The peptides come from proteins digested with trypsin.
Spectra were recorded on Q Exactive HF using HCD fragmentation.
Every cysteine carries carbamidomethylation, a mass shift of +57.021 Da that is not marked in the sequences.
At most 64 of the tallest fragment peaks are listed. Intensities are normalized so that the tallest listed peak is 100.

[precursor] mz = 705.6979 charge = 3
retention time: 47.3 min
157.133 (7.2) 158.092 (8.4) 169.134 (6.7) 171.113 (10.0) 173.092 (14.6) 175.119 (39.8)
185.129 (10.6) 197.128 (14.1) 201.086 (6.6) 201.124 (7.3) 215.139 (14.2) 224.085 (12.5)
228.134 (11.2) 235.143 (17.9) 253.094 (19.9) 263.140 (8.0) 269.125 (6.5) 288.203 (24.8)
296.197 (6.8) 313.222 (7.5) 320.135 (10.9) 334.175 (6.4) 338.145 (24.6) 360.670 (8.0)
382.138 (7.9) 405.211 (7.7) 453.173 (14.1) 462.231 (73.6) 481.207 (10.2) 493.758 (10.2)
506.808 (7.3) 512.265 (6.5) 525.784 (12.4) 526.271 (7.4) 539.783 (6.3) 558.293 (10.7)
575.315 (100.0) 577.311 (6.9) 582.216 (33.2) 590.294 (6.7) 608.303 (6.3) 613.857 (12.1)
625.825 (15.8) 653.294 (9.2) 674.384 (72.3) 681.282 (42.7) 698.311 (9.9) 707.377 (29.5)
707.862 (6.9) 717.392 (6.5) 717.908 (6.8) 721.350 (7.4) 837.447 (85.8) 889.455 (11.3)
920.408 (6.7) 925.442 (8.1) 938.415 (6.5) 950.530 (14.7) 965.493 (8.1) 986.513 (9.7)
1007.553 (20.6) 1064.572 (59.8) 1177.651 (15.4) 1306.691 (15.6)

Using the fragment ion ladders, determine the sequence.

The neutral mass calculated from the precursor m/z 705.6979 and charge 3+ is 2114.072 Da.

y ions, from the C-terminus, starting at water plus a proton (19.018):
y1 175.119: +156.101 = R
y3 405.211: +230.092 = a gap that could be E + T, or M + V
y4 462.231: +57.020 = G
y5 575.315: +113.084 = L/I
y6 674.384: +99.069 = V
y7 837.447: +163.063 = Y
y8 950.530: +113.083 = L/I
y9 1007.553: +57.023 = G
y10 1064.572: +57.019 = G
y11 1177.651: +113.079 = L/I
y12 1306.691: +129.040 = E
Last y ion to whole peptide (MH+): 808.39 = a stretch that the mass alone does not identify

b ions, from the N-terminus, starting at a proton (1.007):
b2 201.086: +200.079 = a gap that could be A + E
b3 338.145: +137.059 = H
b4 453.173: +115.028 = D
b5 582.216: +129.043 = E
b6 681.282: +99.066 = V
b8 938.415: +257.133 = a gap that could be A + W, or E + K, or R + T

Between the cleavages of b 681.282 and y 1306.691, by the precursor mass: 128.11 = K

So far the sequence reads [200.079 Da]HDEVKELGGLYVLG[230.092 Da]R, with masses in place of the unread parts. I and L are not distinguished.

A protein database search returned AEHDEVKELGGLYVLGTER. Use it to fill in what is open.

200.079 Da is AE, whose residues add up to 200.080.
230.092 Da is TE, whose residues add up to 230.090.
Whole peptide: calculated 2114.064 Da, measured 2114.072.

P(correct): 99%
Assigned peaks:
* 158.092 = y1-NH3
* 171.113 = int LG
* 173.092 = a2
* 175.119 = y1
* 201.086 = b2
* 228.134 = int LGG
* 235.143 = int YV-CO
* 253.094 = int HD
* 263.140 = int YV
* 320.135 = b3-H2O
* 334.175 = int GLY
* 338.145 = b3
* 382.138 = int EHD
* 405.211 = y3
* 453.173 = b4
* 462.231 = y4
* 481.207 = int HDEV
* 558.293 = y5-NH3
* 575.315 = y5
* 582.216 = b5
* 674.384 = y6
* 681.282 = b6
* 717.908 = y13++
* 721.350 = b13++
* 837.447 = y7
* 920.408 = b8-H2O
* 938.415 = b8
* 950.530 = y8
* 1007.553 = y9
* 1064.572 = y10
* 1177.651 = y11
* 1306.691 = y12